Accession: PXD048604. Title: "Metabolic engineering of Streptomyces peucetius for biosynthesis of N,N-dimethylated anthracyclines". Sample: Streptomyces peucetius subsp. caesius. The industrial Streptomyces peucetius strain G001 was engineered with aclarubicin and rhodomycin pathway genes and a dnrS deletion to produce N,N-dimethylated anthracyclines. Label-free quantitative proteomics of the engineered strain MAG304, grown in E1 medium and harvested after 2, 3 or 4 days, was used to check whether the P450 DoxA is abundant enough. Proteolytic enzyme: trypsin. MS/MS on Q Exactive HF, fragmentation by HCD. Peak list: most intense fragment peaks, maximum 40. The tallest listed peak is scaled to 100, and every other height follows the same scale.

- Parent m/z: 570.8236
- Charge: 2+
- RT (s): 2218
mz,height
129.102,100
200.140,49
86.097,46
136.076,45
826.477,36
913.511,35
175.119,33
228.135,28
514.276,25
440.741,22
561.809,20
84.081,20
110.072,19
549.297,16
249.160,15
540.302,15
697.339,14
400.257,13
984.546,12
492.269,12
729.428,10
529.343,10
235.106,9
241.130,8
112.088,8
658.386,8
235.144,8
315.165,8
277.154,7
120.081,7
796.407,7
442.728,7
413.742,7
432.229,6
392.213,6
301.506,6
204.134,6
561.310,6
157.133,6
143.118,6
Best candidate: [Carbamidomethyl]-VASPAEVIAAR (0.80)
Fragment matches:
  129.102 a1
  200.140 a2
  86.097 L/I immonium
  826.477 y8
  913.511 y9
  175.119 y1
  228.135 b2
  561.809 precursor-18(2+)
  984.546 y10
  729.428 y7
  529.343 y5
  112.088 R-17 immonium
  658.386 y6
  315.165 b3
  413.742 y8(2+)